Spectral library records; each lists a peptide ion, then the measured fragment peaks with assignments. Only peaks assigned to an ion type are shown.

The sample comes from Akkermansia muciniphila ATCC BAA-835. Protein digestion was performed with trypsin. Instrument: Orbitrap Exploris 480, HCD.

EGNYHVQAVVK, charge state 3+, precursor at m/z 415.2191
101.071 = 0.36 imm(Q)
102.055 = 0.28 a1
110.071 = 0.61 imm(H)
129.102 = 1.00 y1-18
130.086 = 0.38 y1-17
136.075 = 0.42 imm(Y)
147.113 = 0.94 y1
169.061 = 0.73 b2-18
246.181 = 0.70 y2
283.103 = 0.30 b3-18
345.250 = 0.24 y3
390.740 = 0.61 y7^2+
472.268 = 0.46 y8^2+
527.321 = 0.32 y5-17
544.345 = 0.28 y5
583.227 = 0.29 b5-18
682.292 = 0.39 b6-18
Match confidence: 99%

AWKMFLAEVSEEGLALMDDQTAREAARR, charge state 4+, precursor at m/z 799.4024
102.055 = 0.20 imm(E)
120.081 = 0.41 imm(F)
175.119 = 0.38 y1
258.124 = 0.19 b2
517.259 = 0.16 b4
529.795 = 0.23 y9^2+
587.309 = 0.41 y10^2+
644.821 = 0.20 y11^2+
710.342 = 0.58 y12^2+
766.885 = 0.74 y13^2+
777.409 = 0.21 b6
793.399 = 0.19 y14-18^2+
802.403 = 1.00 y14^2+
848.447 = 0.17 b7
858.949 = 0.22 y15^2+
878.954 = 0.16 y16-17^2+
887.458 = 0.79 y16^2+
893.449 = 0.20 y24^3+
937.130 = 0.19 y25^3+
937.461 = 0.40 y25^3+ isotope
943.471 = 0.20 y17-17^2+
951.980 = 0.37 y17^2+
977.485 = 0.39 b8
1016.503 = 0.24 y18^2+
1051.509 = 0.20 y19-17^2+
1060.023 = 0.52 y19^2+
Match confidence: 99%

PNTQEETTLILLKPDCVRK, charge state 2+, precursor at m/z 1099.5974
212.103 = 0.09 b2
313.151 = 0.07 b3
441.209 = 0.09 b4
505.293 = 0.19 y4
570.253 = 0.14 b5
717.371 = 1.00 y6
800.337 = 0.09 b7
845.466 = 0.53 y7
883.384 = 0.09 b8-18
901.384 = 0.08 b8
943.532 = 0.10 y16^2+
958.553 = 0.30 y8
994.050 = 0.14 y17^2+
996.462 = 0.15 b9-18
1014.474 = 0.17 b9
1026.545 = 0.08 b18^2+
1071.637 = 0.73 y9
1090.596 = 0.31 parent-18^2+
1091.084 = 0.44 parent-17^2+
1109.548 = 0.07 b10-18
1127.560 = 0.24 b10
1184.721 = 0.31 y10
1240.643 = 0.16 b11
1297.807 = 0.15 y11
1353.724 = 0.12 b12
1398.849 = 0.13 y12
1499.910 = 0.15 y13
1628.948 = 0.10 y14
Match confidence: 99%

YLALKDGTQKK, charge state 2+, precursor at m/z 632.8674
129.102 = 0.44 y1-18
130.086 = 0.09 y1-17
136.076 = 0.49 imm(Y)
147.113 = 0.17 y1
242.186 = 0.06 int(LK)
249.160 = 1.00 a2
275.208 = 0.16 y2
277.155 = 0.74 b2
348.192 = 0.65 b3
402.733 = 0.09 y7^2+
459.274 = 0.15 y8^2+
461.275 = 0.08 b4
494.793 = 0.69 y9^2+
551.335 = 0.43 y10^2+
561.336 = 0.28 y5
623.861 = 0.23 parent-18^2+
658.352 = 0.12 y6-18
676.363 = 0.51 y6
704.396 = 0.11 b6
786.446 = 0.05 y7-18
804.458 = 0.69 y7
917.543 = 0.45 y8
970.562 = 0.08 y9-18
971.552 = 0.06 y9-17
988.579 = 0.99 y9
1101.661 = 0.07 y10
1118.612 = 0.11 b10
Match confidence: 99%